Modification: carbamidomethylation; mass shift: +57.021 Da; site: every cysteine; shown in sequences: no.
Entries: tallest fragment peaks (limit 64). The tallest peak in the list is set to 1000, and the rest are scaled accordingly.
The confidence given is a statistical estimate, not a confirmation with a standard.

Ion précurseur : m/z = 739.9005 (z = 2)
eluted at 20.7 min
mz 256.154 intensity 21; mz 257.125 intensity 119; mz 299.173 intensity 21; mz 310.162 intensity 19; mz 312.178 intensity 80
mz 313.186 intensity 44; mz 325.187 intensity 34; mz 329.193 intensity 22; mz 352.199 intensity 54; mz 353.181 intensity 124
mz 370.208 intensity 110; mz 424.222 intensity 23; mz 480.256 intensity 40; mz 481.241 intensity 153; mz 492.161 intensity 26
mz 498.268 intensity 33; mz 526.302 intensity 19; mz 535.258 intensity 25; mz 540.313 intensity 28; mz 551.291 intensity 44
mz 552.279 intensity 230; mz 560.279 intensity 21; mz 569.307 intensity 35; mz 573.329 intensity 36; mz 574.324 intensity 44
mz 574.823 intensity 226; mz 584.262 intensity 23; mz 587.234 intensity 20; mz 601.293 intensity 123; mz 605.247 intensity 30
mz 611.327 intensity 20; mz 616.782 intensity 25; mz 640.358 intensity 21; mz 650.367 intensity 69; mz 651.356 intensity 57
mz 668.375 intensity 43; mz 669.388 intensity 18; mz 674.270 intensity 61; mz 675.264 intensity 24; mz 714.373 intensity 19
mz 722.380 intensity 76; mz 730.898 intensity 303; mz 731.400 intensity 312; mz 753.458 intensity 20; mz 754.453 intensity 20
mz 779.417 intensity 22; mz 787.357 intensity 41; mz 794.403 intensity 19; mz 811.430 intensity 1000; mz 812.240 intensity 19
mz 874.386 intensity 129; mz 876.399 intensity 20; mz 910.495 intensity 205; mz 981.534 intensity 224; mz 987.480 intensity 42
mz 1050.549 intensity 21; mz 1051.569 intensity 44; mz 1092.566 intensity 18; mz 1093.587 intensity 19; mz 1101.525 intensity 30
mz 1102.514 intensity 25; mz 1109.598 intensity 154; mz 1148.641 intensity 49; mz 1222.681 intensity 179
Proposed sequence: QQLQAVPLPEEAR
Match probability: 99%
Next best: n/a
Modifications: none
Elemental formula: C64H107N19O21
Error: -1.7 ppm
Matched intensity: 71%
Bonds covered: 7 of 12
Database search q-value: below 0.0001
Observed mass: 1477.786 Da
Order taken from the database: P9-R13
Peak identities:
y7: 811.43
precursor-H2O++ isotope: 731.40
precursor-H2O++: 730.90
b5-NH3: 552.28
y9: 981.53
y8: 910.50
y11: 1222.68
y10: 1109.60
b4-NH3: 481.24
b3-NH3: 353.18
y5: 601.29
b2: 257.13
b3: 370.21
b6-H2O: 650.37
b3-H2O: 352.20
int(LQA): 313.19
b5-H2O: 551.29
b6: 668.38
b4-H2O: 480.26
b5: 569.31
b4: 498.27
y5-NH3: 584.26
int(QAV): 299.17
y6: 714.37
y7-NH3: 794.40
y10-NH3: 1092.57
Likely also present: DMMNLSLSCDHR [z=2] - y2 312.18, b4 492.16, y4 587.23, b5 605.25, y5 674.27, y6 787.36, y7 874.39

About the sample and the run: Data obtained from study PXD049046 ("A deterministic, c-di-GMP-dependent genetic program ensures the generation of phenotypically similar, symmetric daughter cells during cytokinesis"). The sample derives from Myxococcus xanthus. Protein cleavage by trypsin. Instrument = Orbitrap Exploris 480; fragmentation = HCD.